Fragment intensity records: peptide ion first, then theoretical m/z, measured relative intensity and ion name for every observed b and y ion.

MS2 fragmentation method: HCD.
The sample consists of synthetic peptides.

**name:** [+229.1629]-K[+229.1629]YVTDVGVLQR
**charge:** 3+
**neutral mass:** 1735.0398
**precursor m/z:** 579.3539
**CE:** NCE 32
175.119   300 <y1>, 294.218   110 <b1++>, 303.178   20 <y2>, 375.749   160 <b2++>, 416.262   20 <y3>,
425.284   280 <b3++>, 475.807   90 <b4++>, 533.321   1000 <b5++>, 572.352   170 <y5>, 582.855   150 <b6++>,
587.428   20 <b1>, 611.366   670 <b7++>, 660.900   640 <b8++>, 671.420   470 <y6>, 717.442   280 <b9++>,
781.471   190 <b10++>, 786.447   120 <y7>, 849.560   20 <b3>, 887.495   280 <y8>, 986.563   90 <y9>,
1065.635   40 <b5>, 1149.626   100 <y10>, 1221.724   40 <b7>
//

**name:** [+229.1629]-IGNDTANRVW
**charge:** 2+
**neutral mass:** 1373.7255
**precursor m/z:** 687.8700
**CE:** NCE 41
205.097   150 <y1>, 304.166   80 <y2>, 343.254   280 <b1>, 400.276   120 <b2>, 460.267   80 <y3>,
514.319   250 <b3>, 536.291   340 <b8++>, 574.310   60 <y4>, 585.825   30 <b9++>, 629.346   1000 <b4>,
645.347   100 <y5>, 730.393   390 <b5>, 746.394   780 <y6>, 801.430   270 <b6>, 861.421   70 <y7>,
915.473   250 <b7>, 975.464   40 <y8>, 1032.486   380 <y9>
//

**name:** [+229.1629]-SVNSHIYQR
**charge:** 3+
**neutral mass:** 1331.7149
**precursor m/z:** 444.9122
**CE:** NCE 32
175.119   140 <y1>, 303.178   60 <y2>, 317.202   80 <b1>, 358.696   140 <y5++>, 377.706   340 <b5++>,
402.212   50 <y6++>, 416.271   140 <b2>, 434.248   80 <b6++>, 466.241   930 <y3>, 530.314   450 <b3>,
579.325   1000 <y4>, 579.809   40 <b8++>, 617.346   850 <b4>, 716.384   160 <y5>, 754.405   120 <b5>,
803.416   60 <y6>, 917.459   40 <y7>
//

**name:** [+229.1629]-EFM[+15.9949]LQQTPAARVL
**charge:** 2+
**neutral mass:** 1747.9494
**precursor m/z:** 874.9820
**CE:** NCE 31
231.170   130 <y2>, 359.213   1000 <b1>, 387.271   110 <y3>, 458.309   110 <y4>, 506.281   460 <b2>,
626.398   790 <y6>, 653.317   180 <b3>, 727.446   240 <y7>, 759.900   450 <b11++>, 766.401   180 <b4>,
809.435   190 <b12++>, 855.505   290 <y8>, 894.459   170 <b5>, 983.563   230 <y9>, 1022.518   190 <b6>,
1096.647   250 <y10>, 1123.566   290 <b7>, 1390.751   150 <y12>
//

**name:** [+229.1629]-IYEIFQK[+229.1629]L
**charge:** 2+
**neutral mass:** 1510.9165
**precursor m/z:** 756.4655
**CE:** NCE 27
343.254   1000 <b1>, 489.360   230 <y2>, 506.318   220 <b2>, 617.418   150 <y3>, 635.360   530 <b3>,
690.918   800 <b7++>, 748.444   610 <b4>, 764.487   500 <y4>, 877.571   360 <y5>, 895.513   270 <b5>,
1006.613   150 <y6>, 1023.571   110 <b6>, 1169.677   690 <y7>
//

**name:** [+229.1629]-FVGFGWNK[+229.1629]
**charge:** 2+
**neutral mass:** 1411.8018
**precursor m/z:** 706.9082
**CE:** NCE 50
376.276   260 <y1>, 377.239   1000 <b1>, 476.307   260 <b2>, 490.319   160 <y2>, 533.328   340 <b3>,
676.398   30 <y3>, 680.397   100 <b4>, 733.419   40 <y4>, 737.418   70 <b5>, 880.488   10 <y5>,
937.509   20 <y6>
//